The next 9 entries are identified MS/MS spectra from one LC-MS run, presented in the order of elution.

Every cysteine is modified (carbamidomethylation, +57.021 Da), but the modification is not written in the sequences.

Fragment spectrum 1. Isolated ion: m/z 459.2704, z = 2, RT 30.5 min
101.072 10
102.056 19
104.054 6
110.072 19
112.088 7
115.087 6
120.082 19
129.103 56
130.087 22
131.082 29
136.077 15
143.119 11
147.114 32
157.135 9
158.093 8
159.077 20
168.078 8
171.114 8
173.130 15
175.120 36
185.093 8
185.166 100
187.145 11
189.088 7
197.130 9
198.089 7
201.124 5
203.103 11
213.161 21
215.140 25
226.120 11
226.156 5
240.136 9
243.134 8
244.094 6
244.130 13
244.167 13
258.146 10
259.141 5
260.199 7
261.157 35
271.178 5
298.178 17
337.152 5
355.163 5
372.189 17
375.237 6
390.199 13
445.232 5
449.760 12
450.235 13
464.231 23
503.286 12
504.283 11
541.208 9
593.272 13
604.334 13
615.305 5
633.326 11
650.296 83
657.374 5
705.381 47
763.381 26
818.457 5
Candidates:
1. VITTIENK 99%
Modified residues: none
Molecular formula: C40H72N10O14
Species: Candida albicans
Fragment matches:
101.072 10 n/a
102.056 19 imm. E
104.054 6 n/a
110.072 19 n/a
112.088 7 n/a
115.087 6 n/a
120.082 19 n/a
129.103 56 y1-18
130.087 22 y1-17
131.082 29 n/a
136.077 15 n/a
143.119 11 n/a
147.114 32 y1
157.135 9 n/a
158.093 8 n/a
159.077 20 n/a
168.078 8 n/a
171.114 8 n/a
173.130 15 n/a
175.120 36 n/a
185.093 8 n/a
185.166 100 a2
187.145 11 n/a
189.088 7 n/a
197.130 9 n/a
198.089 7 n/a
201.124 5 n/a
203.103 11 n/a
213.161 21 b2
215.140 25 n/a
226.120 11 n/a
226.156 5 n/a
240.136 9 n/a
243.134 8 n/a
244.094 6 n/a
244.130 13 y2-17
244.167 13 n/a
258.146 10 n/a
259.141 5 n/a
260.199 7 n/a
261.157 35 y2
271.178 5 n/a
298.178 17 n/a
337.152 5 n/a
355.163 5 n/a
372.189 17 y3-18
375.237 6 n/a
390.199 13 y3
445.232 5 int(TTIE)
449.760 12 n/a
450.235 13 n/a
464.231 23 n/a
503.286 12 y4
504.283 11 n/a
541.208 9 n/a
593.272 13 n/a
604.334 13 y5
615.305 5 n/a
633.326 11 n/a
650.296 83 n/a
657.374 5 n/a
705.381 47 y6
763.381 26 n/a
818.457 5 n/a

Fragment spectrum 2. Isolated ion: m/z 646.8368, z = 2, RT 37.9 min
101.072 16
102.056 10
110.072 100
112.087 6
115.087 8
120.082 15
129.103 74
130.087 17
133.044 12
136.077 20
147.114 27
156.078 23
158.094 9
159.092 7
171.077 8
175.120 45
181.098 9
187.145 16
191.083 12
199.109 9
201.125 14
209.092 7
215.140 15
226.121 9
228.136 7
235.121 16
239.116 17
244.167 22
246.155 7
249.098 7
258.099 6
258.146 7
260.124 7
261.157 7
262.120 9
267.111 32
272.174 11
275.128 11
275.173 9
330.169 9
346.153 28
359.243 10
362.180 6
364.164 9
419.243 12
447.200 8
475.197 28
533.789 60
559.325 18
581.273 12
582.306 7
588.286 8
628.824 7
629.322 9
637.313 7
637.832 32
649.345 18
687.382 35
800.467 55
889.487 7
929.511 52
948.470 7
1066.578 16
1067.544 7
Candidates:
1. EPHEIQAEIAR 99%
Modified residues: none
Molecular formula: C55H89N17O19
Species: Candida albicans
Fragment matches:
101.072 16 imm. Q
102.056 10 a1
110.072 100 imm. H
112.087 6 imm. R-17
115.087 8 n/a
120.082 15 n/a
129.103 74 n/a
130.087 17 n/a
133.044 12 n/a
136.077 20 n/a
147.114 27 n/a
156.078 23 n/a
158.094 9 y1-17
159.092 7 n/a
171.077 8 n/a
175.120 45 y1
181.098 9 n/a
187.145 16 n/a
191.083 12 n/a
199.109 9 a2
201.125 14 n/a
209.092 7 b2-18
215.140 15 n/a
226.121 9 n/a
228.136 7 n/a
235.121 16 int(PH)
239.116 17 int(HE-28)
244.167 22 n/a
246.155 7 y2
249.098 7 int(HE-18)
258.099 6 n/a
258.146 7 n/a
260.124 7 n/a
261.157 7 n/a
262.120 9 n/a
267.111 32 int(HE)
272.174 11 n/a
275.128 11 n/a
275.173 9 n/a
330.169 9 n/a
346.153 28 b3-18
359.243 10 y3
362.180 6 n/a
364.164 9 b3
419.243 12 n/a
447.200 8 n/a
475.197 28 b4-18
533.789 60 y9(2+)
559.325 18 y5
581.273 12 n/a
582.306 7 n/a
588.286 8 b5-18
628.824 7 n/a
629.322 9 n/a
637.313 7 n/a
637.832 32 p-18(2+)
649.345 18 n/a
687.382 35 y6
800.467 55 y7
889.487 7 n/a
929.511 52 y8
948.470 7 n/a
1066.578 16 y9
1067.544 7 n/a

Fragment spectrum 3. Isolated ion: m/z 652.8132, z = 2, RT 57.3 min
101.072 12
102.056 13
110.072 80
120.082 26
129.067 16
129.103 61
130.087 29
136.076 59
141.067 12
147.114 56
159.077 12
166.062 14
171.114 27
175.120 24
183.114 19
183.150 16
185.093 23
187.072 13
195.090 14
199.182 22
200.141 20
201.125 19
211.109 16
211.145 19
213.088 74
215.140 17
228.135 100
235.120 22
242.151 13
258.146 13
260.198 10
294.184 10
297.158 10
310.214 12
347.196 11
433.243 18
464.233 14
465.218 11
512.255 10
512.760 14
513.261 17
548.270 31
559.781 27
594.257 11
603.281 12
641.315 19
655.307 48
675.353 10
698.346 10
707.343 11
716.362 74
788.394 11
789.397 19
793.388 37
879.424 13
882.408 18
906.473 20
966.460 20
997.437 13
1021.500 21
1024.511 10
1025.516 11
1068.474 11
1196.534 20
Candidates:
1. ADPDLGNFQAEK 99%
Modified residues: none
Molecular formula: C56H85N15O21
Species: Candida albicans
Fragment matches:
101.072 12 imm. Q
102.056 13 imm. E
110.072 80 n/a
120.082 26 imm. F
129.067 16 n/a
129.103 61 y1-18
130.087 29 y1-17
136.076 59 n/a
141.067 12 n/a
147.114 56 y1
159.077 12 a2
166.062 14 n/a
171.114 27 n/a
175.120 24 n/a
183.114 19 n/a
183.150 16 n/a
185.093 23 n/a
187.072 13 b2
195.090 14 n/a
199.182 22 n/a
200.141 20 n/a
201.125 19 n/a
211.109 16 n/a
211.145 19 n/a
213.088 74 n/a
215.140 17 n/a
228.135 100 n/a
235.120 22 n/a
242.151 13 n/a
258.146 13 y2-18
260.198 10 n/a
294.184 10 n/a
297.158 10 n/a
310.214 12 n/a
347.196 11 y3
433.243 18 n/a
464.233 14 n/a
465.218 11 n/a
512.255 10 n/a
512.760 14 n/a
513.261 17 n/a
548.270 31 n/a
559.781 27 y10(2+)
594.257 11 n/a
603.281 12 n/a
641.315 19 n/a
655.307 48 n/a
675.353 10 n/a
698.346 10 n/a
707.343 11 n/a
716.362 74 n/a
788.394 11 n/a
789.397 19 n/a
793.388 37 y7
879.424 13 n/a
882.408 18 n/a
906.473 20 y8
966.460 20 n/a
997.437 13 n/a
1021.500 21 y9
1024.511 10 n/a
1025.516 11 n/a
1068.474 11 n/a
1196.534 20 n/a

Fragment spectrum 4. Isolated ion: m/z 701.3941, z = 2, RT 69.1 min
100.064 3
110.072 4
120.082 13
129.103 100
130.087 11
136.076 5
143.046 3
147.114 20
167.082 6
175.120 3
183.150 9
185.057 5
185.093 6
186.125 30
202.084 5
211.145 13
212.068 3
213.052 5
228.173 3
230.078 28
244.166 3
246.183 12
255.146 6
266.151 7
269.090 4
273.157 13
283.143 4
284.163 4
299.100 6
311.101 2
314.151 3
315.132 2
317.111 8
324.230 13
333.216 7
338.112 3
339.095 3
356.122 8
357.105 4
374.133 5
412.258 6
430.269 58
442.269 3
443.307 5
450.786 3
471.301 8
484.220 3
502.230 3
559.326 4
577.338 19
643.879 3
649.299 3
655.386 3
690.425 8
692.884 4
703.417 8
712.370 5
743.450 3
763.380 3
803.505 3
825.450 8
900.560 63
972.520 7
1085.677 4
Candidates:
1. DNSGKPIIFPSVK 99%
Modified residues: none
Molecular formula: C64H104N16O19
Species: Candida albicans
Fragment matches:
100.064 3 n/a
110.072 4 n/a
120.082 13 imm. F
129.103 100 y1-18
130.087 11 y1-17
136.076 5 n/a
143.046 3 n/a
147.114 20 y1
167.082 6 int(PS-18)
175.120 3 n/a
183.150 9 int(PI-28)
185.057 5 n/a
185.093 6 int(PS)
186.125 30 int(GK)
202.084 5 a2
211.145 13 int(PI)
212.068 3 b2-18
213.052 5 b2-17
228.173 3 y2-18
230.078 28 b2
244.166 3 n/a
246.183 12 y2
255.146 6 int(SGK-18)
266.151 7 int(PSV-18)
269.090 4 n/a
273.157 13 int(SGK)
283.143 4 n/a
284.163 4 int(PSV)
299.100 6 b3-18
311.101 2 n/a
314.151 3 n/a
315.132 2 n/a
317.111 8 b3
324.230 13 int(PII)
333.216 7 y3
338.112 3 n/a
339.095 3 n/a
356.122 8 b4-18
357.105 4 b4-17
374.133 5 b4
412.258 6 y4-18
430.269 58 y4
442.269 3 y8-17(2+)
443.307 5 n/a
450.786 3 y8(2+)
471.301 8 int(PIIF)
484.220 3 b5-18
502.230 3 b5
559.326 4 y5-18
577.338 19 y5
643.879 3 y12(2+)
649.299 3 n/a
655.386 3 int(PIIFPS)
690.425 8 y6
692.884 4 p-17(2+)
703.417 8 n/a
712.370 5 b7
743.450 3 n/a
763.380 3 n/a
803.505 3 y7
825.450 8 b8
900.560 63 y8
972.520 7 b9
1085.677 4 y10

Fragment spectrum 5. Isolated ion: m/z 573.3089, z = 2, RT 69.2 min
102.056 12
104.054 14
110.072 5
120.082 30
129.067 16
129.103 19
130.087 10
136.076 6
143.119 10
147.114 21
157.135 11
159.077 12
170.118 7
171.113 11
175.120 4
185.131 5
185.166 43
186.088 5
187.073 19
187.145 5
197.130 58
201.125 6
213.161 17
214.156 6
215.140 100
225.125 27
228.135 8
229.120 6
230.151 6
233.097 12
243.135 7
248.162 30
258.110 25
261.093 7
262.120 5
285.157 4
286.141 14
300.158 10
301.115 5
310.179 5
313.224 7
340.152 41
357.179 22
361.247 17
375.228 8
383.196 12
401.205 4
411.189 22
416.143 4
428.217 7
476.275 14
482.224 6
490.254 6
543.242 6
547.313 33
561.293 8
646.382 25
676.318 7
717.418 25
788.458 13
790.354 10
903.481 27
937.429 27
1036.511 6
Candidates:
1. EIDAAVADITK 99%
Modified residues: none
Molecular formula: C49H84N12O19
Species: Candida albicans
Fragment matches:
102.056 12 a1
104.054 14 n/a
110.072 5 n/a
120.082 30 n/a
129.067 16 n/a
129.103 19 y1-18
130.087 10 y1-17
136.076 6 n/a
143.119 10 int(AV-28)
147.114 21 y1
157.135 11 n/a
159.077 12 int(DA-28)
170.118 7 n/a
171.113 11 int(AV)
175.120 4 n/a
185.131 5 n/a
185.166 43 n/a
186.088 5 n/a
187.073 19 int(DA)
187.145 5 n/a
197.130 58 n/a
201.125 6 int(ID-28)
213.161 17 n/a
214.156 6 n/a
215.140 100 a2
225.125 27 b2-18
228.135 8 n/a
229.120 6 int(ID)
230.151 6 y2-18
233.097 12 n/a
243.135 7 b2
248.162 30 y2
258.110 25 int(DAA)
261.093 7 n/a
262.120 5 n/a
285.157 4 n/a
286.141 14 int(VAD)
300.158 10 int(IDA)
301.115 5 n/a
310.179 5 n/a
313.224 7 n/a
340.152 41 b3-18
357.179 22 int(DAAV)
361.247 17 y3
375.228 8 n/a
383.196 12 n/a
401.205 4 int(ADIT)
411.189 22 b4-18
416.143 4 n/a
428.217 7 n/a
476.275 14 y4
482.224 6 b5-18
490.254 6 n/a
543.242 6 n/a
547.313 33 y5
561.293 8 n/a
646.382 25 y6
676.318 7 n/a
717.418 25 y7
788.458 13 y8
790.354 10 n/a
903.481 27 y9
937.429 27 n/a
1036.511 6 n/a

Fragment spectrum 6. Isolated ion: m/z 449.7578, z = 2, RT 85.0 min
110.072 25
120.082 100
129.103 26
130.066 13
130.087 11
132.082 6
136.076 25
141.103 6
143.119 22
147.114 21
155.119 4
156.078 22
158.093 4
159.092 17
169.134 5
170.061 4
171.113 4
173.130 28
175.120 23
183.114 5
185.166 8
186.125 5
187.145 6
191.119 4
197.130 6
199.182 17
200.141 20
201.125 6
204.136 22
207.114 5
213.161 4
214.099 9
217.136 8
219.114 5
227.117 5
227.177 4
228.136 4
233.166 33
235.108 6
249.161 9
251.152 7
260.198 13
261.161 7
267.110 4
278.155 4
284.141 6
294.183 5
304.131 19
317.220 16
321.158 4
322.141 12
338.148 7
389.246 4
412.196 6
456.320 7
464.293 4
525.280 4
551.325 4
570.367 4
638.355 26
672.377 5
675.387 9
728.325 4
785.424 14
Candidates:
1. IFSSFLGK 99%
Modified residues: none
Molecular formula: C44H67N9O11
Species: Candida albicans
Fragment matches:
110.072 25 n/a
120.082 100 imm. F
129.103 26 y1-18
130.066 13 n/a
130.087 11 y1-17
132.082 6 n/a
136.076 25 n/a
141.103 6 n/a
143.119 22 n/a
147.114 21 y1
155.119 4 n/a
156.078 22 n/a
158.093 4 n/a
159.092 17 n/a
169.134 5 n/a
170.061 4 n/a
171.113 4 n/a
173.130 28 n/a
175.120 23 n/a
183.114 5 n/a
185.166 8 n/a
186.125 5 y2-18
187.145 6 n/a
191.119 4 n/a
197.130 6 n/a
199.182 17 n/a
200.141 20 n/a
201.125 6 n/a
204.136 22 y2
207.114 5 n/a
213.161 4 n/a
214.099 9 n/a
217.136 8 n/a
219.114 5 n/a
227.117 5 n/a
227.177 4 n/a
228.136 4 n/a
233.166 33 a2
235.108 6 n/a
249.161 9 n/a
251.152 7 n/a
260.198 13 n/a
261.161 7 b2
267.110 4 n/a
278.155 4 n/a
284.141 6 n/a
294.183 5 n/a
304.131 19 int(FSS-18)
317.220 16 y3
321.158 4 n/a
322.141 12 int(FSS)
338.148 7 n/a
389.246 4 n/a
412.196 6 n/a
456.320 7 n/a
464.293 4 y4
525.280 4 n/a
551.325 4 y5
570.367 4 n/a
638.355 26 y6
672.377 5 n/a
675.387 9 n/a
728.325 4 n/a
785.424 14 y7

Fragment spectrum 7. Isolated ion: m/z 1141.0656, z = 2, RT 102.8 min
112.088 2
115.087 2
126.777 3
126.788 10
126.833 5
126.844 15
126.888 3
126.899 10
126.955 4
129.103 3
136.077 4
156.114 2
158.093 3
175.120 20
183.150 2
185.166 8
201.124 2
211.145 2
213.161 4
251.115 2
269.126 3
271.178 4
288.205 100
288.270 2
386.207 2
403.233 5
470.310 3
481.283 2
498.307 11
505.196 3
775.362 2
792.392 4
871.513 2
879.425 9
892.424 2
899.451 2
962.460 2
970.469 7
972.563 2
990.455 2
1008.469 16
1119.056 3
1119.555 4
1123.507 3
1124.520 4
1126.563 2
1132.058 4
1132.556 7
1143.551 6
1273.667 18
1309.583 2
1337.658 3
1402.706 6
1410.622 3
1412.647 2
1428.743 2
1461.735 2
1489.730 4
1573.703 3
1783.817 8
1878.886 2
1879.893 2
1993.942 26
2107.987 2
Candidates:
1. VIERPLYTWDESPYEDIR 99%
Modified residues: none
Molecular formula: C104H153N25O33
Species: Candida albicans
Fragment matches:
112.088 2 imm. R-17
115.087 2 n/a
126.777 3 n/a
126.788 10 n/a
126.833 5 n/a
126.844 15 n/a
126.888 3 n/a
126.899 10 n/a
126.955 4 n/a
129.103 3 n/a
136.077 4 imm. Y
156.114 2 n/a
158.093 3 y1-17
175.120 20 y1
183.150 2 int(PL-28)
185.166 8 a2
201.124 2 n/a
211.145 2 int(PL)
213.161 4 b2
251.115 2 n/a
269.126 3 n/a
271.178 4 y2-17
288.205 100 y2
288.270 2 n/a
386.207 2 y3-17
403.233 5 y3
470.310 3 a4
481.283 2 b4-17
498.307 11 b4
505.196 3 int(PYED)
775.362 2 y6-17
792.392 4 y6
871.513 2 b7
879.425 9 y7
892.424 2 y14(2+)
899.451 2 n/a
962.460 2 n/a
970.469 7 y15(2+)
972.563 2 b8
990.455 2 y8-18
1008.469 16 y8
1119.056 3 n/a
1119.555 4 n/a
1123.507 3 y9
1124.520 4 n/a
1126.563 2 n/a
1132.058 4 p-18(2+)
1132.556 7 p-17(2+)
1143.551 6 n/a
1273.667 18 b10
1309.583 2 y10
1337.658 3 n/a
1402.706 6 b11
1410.622 3 y11
1412.647 2 n/a
1428.743 2 n/a
1461.735 2 n/a
1489.730 4 b12
1573.703 3 y12
1783.817 8 y14
1878.886 2 b15
1879.893 2 b15 iso1
1993.942 26 b16
2107.987 2 n/a

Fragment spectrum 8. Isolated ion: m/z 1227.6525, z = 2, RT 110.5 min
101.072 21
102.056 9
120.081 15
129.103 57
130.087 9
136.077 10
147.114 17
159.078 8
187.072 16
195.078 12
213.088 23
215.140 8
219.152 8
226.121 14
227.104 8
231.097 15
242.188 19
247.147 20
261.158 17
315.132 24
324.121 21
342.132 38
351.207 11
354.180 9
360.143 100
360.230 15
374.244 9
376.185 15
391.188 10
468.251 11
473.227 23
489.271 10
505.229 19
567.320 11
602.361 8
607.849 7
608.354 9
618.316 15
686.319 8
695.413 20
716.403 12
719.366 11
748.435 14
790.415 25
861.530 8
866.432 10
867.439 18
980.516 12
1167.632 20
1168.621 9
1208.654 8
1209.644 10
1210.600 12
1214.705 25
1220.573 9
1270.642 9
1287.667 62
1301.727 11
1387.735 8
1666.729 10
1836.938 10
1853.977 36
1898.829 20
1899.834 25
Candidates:
1. [+42.0106]-STEIKPQELVPSTASQNLLNDK 90%
Modified residues: acetylation on the N-terminus
Molecular formula: C105H176N28O39
Species: Candida albicans
Fragment matches:
101.072 21 imm. Q
102.056 9 a1
120.081 15 n/a
129.103 57 y1-18
130.087 9 y1-17
136.077 10 n/a
147.114 17 y1
159.078 8 n/a
187.072 16 n/a
195.078 12 n/a
213.088 23 b2-18
215.140 8 n/a
219.152 8 n/a
226.121 14 n/a
227.104 8 n/a
231.097 15 b2
242.188 19 n/a
247.147 20 n/a
261.158 17 n/a
315.132 24 n/a
324.121 21 n/a
342.132 38 b3-18
351.207 11 n/a
354.180 9 n/a
360.143 100 b3
360.230 15 n/a
374.244 9 n/a
376.185 15 y3
391.188 10 n/a
468.251 11 int(PQEL)
473.227 23 b4
489.271 10 y4
505.229 19 n/a
567.320 11 int(PQELV)
602.361 8 y5
607.849 7 n/a
608.354 9 n/a
618.316 15 n/a
686.319 8 n/a
695.413 20 n/a
716.403 12 y6
719.366 11 n/a
748.435 14 n/a
790.415 25 n/a
861.530 8 n/a
866.432 10 n/a
867.439 18 n/a
980.516 12 n/a
1167.632 20 b10
1168.621 9 n/a
1208.654 8 n/a
1209.644 10 n/a
1210.600 12 n/a
1214.705 25 n/a
1220.573 9 n/a
1270.642 9 y12-17
1287.667 62 y12
1301.727 11 n/a
1387.735 8 n/a
1666.729 10 n/a
1836.938 10 y17-17
1853.977 36 y17
1898.829 20 n/a
1899.834 25 n/a

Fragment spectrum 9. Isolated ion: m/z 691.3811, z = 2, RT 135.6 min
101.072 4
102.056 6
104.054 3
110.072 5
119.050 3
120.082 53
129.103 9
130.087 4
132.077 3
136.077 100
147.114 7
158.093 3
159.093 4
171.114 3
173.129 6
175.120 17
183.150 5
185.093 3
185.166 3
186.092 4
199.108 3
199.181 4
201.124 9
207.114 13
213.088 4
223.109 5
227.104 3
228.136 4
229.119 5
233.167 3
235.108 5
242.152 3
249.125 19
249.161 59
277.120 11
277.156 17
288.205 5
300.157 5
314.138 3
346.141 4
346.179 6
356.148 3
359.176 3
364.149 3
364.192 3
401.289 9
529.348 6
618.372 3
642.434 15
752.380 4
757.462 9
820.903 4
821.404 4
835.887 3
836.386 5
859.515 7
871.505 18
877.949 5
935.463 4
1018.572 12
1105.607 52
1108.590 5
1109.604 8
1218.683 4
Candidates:
1. YLSFNDLQLLR 99%
Modified residues: none
Molecular formula: C64H100N16O18
Species: Candida albicans
Fragment matches:
101.072 4 imm. Q
102.056 6 n/a
104.054 3 n/a
110.072 5 n/a
119.050 3 n/a
120.082 53 imm. F
129.103 9 n/a
130.087 4 n/a
132.077 3 n/a
136.077 100 imm. Y
147.114 7 n/a
158.093 3 y1-17
159.093 4 n/a
171.114 3 n/a
173.129 6 int(LS-28)
175.120 17 y1
183.150 5 n/a
185.093 3 n/a
185.166 3 n/a
186.092 4 n/a
199.108 3 n/a
199.181 4 n/a
201.124 9 int(LS)
207.114 13 int(SF-28)
213.088 4 n/a
223.109 5 n/a
227.104 3 n/a
228.136 4 n/a
229.119 5 int(DL)
233.167 3 n/a
235.108 5 int(SF)
242.152 3 int(LQ)
249.125 19 n/a
249.161 59 a2
277.120 11 n/a
277.156 17 b2
288.205 5 y2
300.157 5 n/a
314.138 3 n/a
346.141 4 n/a
346.179 6 b3-18
356.148 3 n/a
359.176 3 n/a
364.149 3 n/a
364.192 3 b3
401.289 9 y3
529.348 6 y4
618.372 3 n/a
642.434 15 y5
752.380 4 n/a
757.462 9 y6
820.903 4 n/a
821.404 4 n/a
835.887 3 n/a
836.386 5 b7-17
859.515 7 n/a
871.505 18 y7
877.949 5 n/a
935.463 4 n/a
1018.572 12 y8
1105.607 52 y9
1108.590 5 n/a
1109.604 8 n/a
1218.683 4 y10

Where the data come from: The sample analysed here came from Candida albicans. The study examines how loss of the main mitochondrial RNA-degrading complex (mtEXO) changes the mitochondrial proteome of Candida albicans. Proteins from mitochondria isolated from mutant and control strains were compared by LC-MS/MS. Sample conditions: material: isolated mitochondria; extract: FASP trypsin digest. The protein sample was treated with trypsin for digestion. The spectra come from LTQ Orbitrap Elite, and fragmentation was by HCD.